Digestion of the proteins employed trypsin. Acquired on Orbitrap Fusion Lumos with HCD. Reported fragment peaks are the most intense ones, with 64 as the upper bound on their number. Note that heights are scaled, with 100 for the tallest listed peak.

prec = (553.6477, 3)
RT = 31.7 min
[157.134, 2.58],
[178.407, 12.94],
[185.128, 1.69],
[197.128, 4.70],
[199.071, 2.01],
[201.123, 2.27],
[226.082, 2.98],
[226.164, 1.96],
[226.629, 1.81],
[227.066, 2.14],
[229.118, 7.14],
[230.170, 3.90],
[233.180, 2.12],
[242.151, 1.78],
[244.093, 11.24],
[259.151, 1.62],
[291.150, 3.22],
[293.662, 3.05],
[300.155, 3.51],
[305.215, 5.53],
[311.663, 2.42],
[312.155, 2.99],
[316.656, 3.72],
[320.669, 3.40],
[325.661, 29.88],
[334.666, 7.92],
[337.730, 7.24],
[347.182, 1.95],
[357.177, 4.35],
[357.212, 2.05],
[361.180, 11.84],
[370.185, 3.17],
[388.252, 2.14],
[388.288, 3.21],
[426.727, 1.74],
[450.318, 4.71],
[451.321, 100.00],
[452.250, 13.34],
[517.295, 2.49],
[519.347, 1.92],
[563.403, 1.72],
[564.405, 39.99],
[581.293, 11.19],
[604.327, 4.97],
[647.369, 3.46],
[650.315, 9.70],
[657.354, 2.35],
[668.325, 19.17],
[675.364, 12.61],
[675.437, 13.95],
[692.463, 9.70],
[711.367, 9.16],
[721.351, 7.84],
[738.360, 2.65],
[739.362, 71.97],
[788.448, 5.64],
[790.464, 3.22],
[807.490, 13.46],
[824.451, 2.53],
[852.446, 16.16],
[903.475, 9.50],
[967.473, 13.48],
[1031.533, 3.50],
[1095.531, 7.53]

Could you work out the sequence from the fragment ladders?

With m/z 553.6477 and charge 3+, the precursor has a neutral mass of 1657.921 Da.

y series, reading in from the C-terminus, initial value water plus a proton (19.018):
y1 451.321: +432.303 = K(+304.21)
y2 564.405: +113.084 = L/I
y3 692.463: +128.058 = Q
y4 807.490: +115.027 = D
The last y ion falls 851.44 short of MH+, which corresponds to a stretch that the mass alone does not identify

b series | from N-terminus | start H+ (1.007):
b1 452.250: +451.243 = M(+15.99) with the terminal +304.21
b2 581.293: +129.043 = E
b3 668.325: +87.032 = S
b4 739.362: +71.037 = A
b5 852.446: +113.084 = L/I
b6 967.473: +115.027 = D
b7 1095.531: +128.058 = Q
Step from the last b ion to MH+ less water: 545.39 = maybe K(+304.21) + L/I; order not shown

Peptide match [+304.2071]-M[+15.9949]ESALDQLK[+304.2071]; calc. mass 1657.921 Da. Caveat: nothing in these steps tells L from I.

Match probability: 99%
Annotation: 451.321 [y1]; 739.362 [b4]; 564.405 [y2]; 668.325 [b3]; 852.446 [b5]; 675.437 [y3-NH3]; 967.473 [b6]; 807.490 [y4]; 452.250 [b1]; 675.364 [b4-CH4SO]; 244.093 [internal DQ]; 581.293 [b2]; 650.315 [b3-H2O]; 692.463 [y3]; 903.475 [b6-CH4SO]; 711.367 [a4]; 721.351 [b4-H2O]; 1095.531 [b7]; 229.118 [internal LD]; 788.448 [b5-CH4SO]; 305.215 [intact tag]; 604.327 [b3-CH4SO]; 357.177 [internal LDQ]; 300.155 [internal ALD]; 1031.533 [b7-CH4SO]; 790.464 [y4-NH3]; 157.134 [internal AL-CO]; 824.451 [a5]; 517.295 [b2-CH4SO]; 201.123 [internal LD-CO]; 226.164 [y1++]; 242.151 [internal QL]; 185.128 [internal AL]